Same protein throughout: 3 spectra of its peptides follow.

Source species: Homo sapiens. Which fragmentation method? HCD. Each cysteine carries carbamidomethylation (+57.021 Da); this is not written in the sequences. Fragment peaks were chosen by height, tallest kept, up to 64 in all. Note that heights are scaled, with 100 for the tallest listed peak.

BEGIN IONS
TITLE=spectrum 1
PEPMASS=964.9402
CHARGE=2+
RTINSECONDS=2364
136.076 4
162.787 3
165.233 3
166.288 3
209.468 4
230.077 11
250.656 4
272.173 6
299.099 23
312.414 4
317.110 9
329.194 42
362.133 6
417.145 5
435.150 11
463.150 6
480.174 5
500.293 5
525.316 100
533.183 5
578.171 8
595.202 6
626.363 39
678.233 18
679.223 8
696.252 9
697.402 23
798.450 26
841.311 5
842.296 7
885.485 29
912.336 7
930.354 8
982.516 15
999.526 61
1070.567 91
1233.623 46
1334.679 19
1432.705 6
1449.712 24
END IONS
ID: DNSYDTYANSTATPVGPR
Confidence: 99%
Lower-ranked matches: n/a
Peaks accounted for: 136.076: imm Y | 230.077: b2 | 272.173: y2 | 299.099: b3-H2O | 317.110: b3 | 329.194: y3 | 463.150: b4-NH3 | 480.174: b4 | 525.316: y5 | 578.171: b5-NH3 | 595.202: b5 | 626.363: y6 | 678.233: b6-H2O | 679.223: b6-NH3 | 696.252: b6 | 697.402: y7 | 798.450: y8 | 841.311: b7-H2O | 842.296: b7-NH3 | 885.485: y9 | 912.336: b8-H2O | 930.354: b8 | 999.526: y10 | 1070.567: y11 | 1233.623: y12 | 1334.679: y13 | 1449.712: y14

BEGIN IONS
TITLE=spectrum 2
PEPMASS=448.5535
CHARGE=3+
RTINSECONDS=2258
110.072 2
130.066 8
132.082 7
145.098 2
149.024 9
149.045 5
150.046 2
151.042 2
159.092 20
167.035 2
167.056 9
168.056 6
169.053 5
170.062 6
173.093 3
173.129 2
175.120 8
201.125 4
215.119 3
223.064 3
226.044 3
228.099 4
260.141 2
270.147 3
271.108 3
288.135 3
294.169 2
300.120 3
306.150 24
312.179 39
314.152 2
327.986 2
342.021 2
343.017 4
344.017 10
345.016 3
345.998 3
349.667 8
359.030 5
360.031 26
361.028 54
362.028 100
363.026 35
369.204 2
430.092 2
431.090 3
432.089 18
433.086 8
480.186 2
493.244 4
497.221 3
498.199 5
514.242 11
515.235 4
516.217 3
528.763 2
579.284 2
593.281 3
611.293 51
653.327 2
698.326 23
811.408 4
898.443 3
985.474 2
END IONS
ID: WTASSLSPSDHR
Confidence: 99%
Lower-ranked matches: n/a
Peaks accounted for: 110.072: imm H | 159.092: imm W | 175.120: y1 | 260.141: a2 | 288.135: b2 | 294.169: y2-H2O | 300.120: internal-PSD | 306.150: y5++ | 312.179: y2 | 349.667: y6++ | 493.244: y9++ | 514.242: y4 | 528.763: y10++ | 579.284: y11++ | 593.281: y5-H2O | 611.293: y5 | 698.326: y6 | 811.408: y7 | 898.443: y8 | 985.474: y9

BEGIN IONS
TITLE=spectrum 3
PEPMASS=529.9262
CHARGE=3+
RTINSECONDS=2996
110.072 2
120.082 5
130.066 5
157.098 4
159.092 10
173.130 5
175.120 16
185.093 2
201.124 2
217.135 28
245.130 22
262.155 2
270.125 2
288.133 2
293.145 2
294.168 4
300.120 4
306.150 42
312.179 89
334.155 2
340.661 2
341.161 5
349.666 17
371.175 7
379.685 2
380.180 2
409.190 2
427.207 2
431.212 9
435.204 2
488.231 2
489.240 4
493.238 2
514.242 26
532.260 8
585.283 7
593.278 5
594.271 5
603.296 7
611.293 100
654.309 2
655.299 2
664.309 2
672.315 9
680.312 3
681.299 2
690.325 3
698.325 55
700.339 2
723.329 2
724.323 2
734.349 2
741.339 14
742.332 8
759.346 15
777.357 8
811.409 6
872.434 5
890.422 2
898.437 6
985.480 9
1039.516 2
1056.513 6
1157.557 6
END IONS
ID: PFWTASSLSPSDHR
Confidence: 99%
Lower-ranked matches: n/a
Peaks accounted for: 110.072: imm H | 120.082: imm F | 157.098: internal-SP-CO | 159.092: imm W | 173.130: internal-SL-CO | 175.120: y1 | 185.093: internal-SP | 201.124: internal-SL | 217.135: a2 | 245.130: b2 | 294.168: y2-H2O | 300.120: internal-PSD | 306.150: y5++ | 312.179: y2 | 334.155: internal-FW | 340.661: y6-H2O++ | 349.666: y6++ | 427.207: y3 | 431.212: b3 | 435.204: internal-FWT | 493.238: y9++ | 514.242: y4 | 532.260: b4 | 585.283: b5-H2O | 593.278: y5-H2O | 594.271: y5-NH3 | 603.296: b5 | 611.293: y5 | 680.312: y6-H2O | 681.299: y6-NH3 | 690.325: b6 | 698.325: y6 | 759.346: b7-H2O | 777.357: b7 | 811.409: y7 | 872.434: b8-H2O | 898.437: y8 | 985.480: y9 | 1056.513: y10 | 1157.557: y11

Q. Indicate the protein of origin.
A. Glycerophosphodiester phosphodiesterase domain-containing protein 5 (GDPD5, Q8WTR4).

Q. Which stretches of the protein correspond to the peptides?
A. PFWTASSLSPSDHR (319-332), WTASSLSPSDHR (321-332), DNSYDTYANSTATPVGPR (573-590).

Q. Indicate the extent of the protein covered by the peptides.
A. They cover 32 of 605 residues (5%).